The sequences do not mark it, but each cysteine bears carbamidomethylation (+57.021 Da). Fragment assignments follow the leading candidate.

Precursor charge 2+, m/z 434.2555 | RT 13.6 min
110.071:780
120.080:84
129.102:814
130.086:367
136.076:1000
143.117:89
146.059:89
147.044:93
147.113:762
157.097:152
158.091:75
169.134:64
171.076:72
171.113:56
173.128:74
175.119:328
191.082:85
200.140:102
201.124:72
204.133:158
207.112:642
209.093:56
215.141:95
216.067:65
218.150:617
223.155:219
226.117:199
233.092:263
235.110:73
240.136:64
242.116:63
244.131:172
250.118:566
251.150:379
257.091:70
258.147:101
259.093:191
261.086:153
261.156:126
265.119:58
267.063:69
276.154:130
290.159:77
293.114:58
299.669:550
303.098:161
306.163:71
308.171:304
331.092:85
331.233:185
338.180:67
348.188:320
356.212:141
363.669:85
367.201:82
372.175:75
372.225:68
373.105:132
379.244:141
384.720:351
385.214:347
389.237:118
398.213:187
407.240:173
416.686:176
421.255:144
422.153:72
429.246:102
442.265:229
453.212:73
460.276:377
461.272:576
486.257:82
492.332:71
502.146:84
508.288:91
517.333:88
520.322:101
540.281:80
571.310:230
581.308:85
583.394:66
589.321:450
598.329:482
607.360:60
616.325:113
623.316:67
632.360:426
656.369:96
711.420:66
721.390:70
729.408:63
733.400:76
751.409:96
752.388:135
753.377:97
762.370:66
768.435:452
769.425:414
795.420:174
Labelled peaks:
147.113 → y1
261.156 → y2
348.188 → y3
461.272 → y4
598.329 → y5
299.669 → y5 2+
711.420 → y6
356.212 → y6 2+
768.435 → y7
384.720 → y7 2+
157.097 → b2
407.240 → b4
520.322 → b5
607.360 → b6
130.086 → y1-NH3
244.131 → y2-NH3
581.308 → y5-NH3
751.409 → y7-NH3
129.102 → a2
379.244 → a4
492.332 → a5
308.171 → internal GLH
338.180 → internal HLS
421.255 → internal GLHL
110.071 → Imm-H
Shortlist:
1. VGLHLSNK, 0.99
PTMs: none
Elemental formula: C38H66N12O11
Calculated mass: 866.4974 Da
Mass error: -1.1 ppm
Matched intensity: 38%
Backbone bonds with an ion: 7 of 7
Protein match: Medium-chain acyl-CoA ligase ACSF2, mitochondrial (ACSF2, Q17QJ1)
Measured neutral mass: 866.496 Da

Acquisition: Sample origin: Bos taurus. Proteolysis: trypsin. Fragmentation: HCD; instrument: Q Exactive HF.